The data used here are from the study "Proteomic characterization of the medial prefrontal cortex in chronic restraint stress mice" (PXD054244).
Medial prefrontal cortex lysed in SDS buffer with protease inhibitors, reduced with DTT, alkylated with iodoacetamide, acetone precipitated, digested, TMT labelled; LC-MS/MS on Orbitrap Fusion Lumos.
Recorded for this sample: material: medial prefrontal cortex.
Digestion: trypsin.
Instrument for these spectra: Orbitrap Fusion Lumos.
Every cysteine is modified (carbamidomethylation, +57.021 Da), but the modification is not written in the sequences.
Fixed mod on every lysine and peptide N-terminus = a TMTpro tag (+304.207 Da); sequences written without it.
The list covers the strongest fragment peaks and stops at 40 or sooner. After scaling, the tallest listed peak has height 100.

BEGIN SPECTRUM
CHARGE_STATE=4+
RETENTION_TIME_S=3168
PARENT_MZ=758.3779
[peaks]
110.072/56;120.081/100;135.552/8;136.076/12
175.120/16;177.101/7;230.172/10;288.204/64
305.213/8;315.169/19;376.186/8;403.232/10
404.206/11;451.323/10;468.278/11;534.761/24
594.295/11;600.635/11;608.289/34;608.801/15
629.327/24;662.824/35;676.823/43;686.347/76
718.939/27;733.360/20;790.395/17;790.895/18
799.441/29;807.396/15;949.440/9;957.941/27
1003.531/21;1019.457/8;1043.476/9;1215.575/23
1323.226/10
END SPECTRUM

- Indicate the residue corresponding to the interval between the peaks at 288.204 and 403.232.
  It works out to 115.028, which fits aspartate (D) (residue mass 115.027).

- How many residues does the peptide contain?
  The peptide is 23 residues long.

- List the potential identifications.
  YSHDFNFHINYGDLGFLGPEDLR (confident, 99%)

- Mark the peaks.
  110.072: imm H, 120.081: imm F, 136.076: imm Y, 175.120: y1, 288.204: y2, 305.213: whole tag, 315.169: y5++, 403.232: y3, 404.206: b4++, 468.278: b1, 534.761: b6++, 608.289: b7++, 629.327: y5, 676.823: b8++, 686.347: y6, 733.360: b9++, 790.395: b10++, 790.895: b10++ isotope, 799.441: y7, 807.396: b4, 949.440: b13-NH3++, 957.941: b13++, 1003.531: y9, 1215.575: b7

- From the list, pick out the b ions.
  b1, b4, b6, b7, b8, b9, b10 and b13.